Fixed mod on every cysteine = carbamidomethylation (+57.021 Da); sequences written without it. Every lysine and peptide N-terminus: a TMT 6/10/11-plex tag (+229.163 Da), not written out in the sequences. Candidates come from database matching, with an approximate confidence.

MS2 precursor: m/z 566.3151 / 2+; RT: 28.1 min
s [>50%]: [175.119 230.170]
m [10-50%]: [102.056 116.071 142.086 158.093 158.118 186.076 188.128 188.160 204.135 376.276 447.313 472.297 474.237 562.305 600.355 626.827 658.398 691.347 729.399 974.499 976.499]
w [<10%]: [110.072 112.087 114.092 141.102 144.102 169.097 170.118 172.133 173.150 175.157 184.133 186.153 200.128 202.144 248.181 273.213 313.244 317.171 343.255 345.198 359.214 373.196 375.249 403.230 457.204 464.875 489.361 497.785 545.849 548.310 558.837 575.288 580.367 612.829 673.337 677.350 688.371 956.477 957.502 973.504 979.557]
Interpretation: LEQEVER, 0.75
Precursor neutral mass: 1130.616 Da
What each peak is: 230.170 is cleaved tag | 175.119 is y1 | 158.093 is y1-17 | 102.056 is imm. E | 729.399 is b4 | 600.355 is b3 | 472.297 is b2 | 957.502 is b6 | 112.087 is imm. R-17 | 343.255 is b1 | 403.230 is y3

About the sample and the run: The analysed material came from Mus musculus. Recorded for this sample: strain: C57BL/6 background; material: tibialis anterior muscle; health: mixed: healthy and Duchenne muscular dystrophy models; time: 16 weeks of age; multiplexed genotypes: wild type, mdx, mdx52 (3 mice each); fraction: IEF fraction 32. The peptides result from digestion with trypsin. Note that the data were acquired on Q Exactive with HCD fragmentation.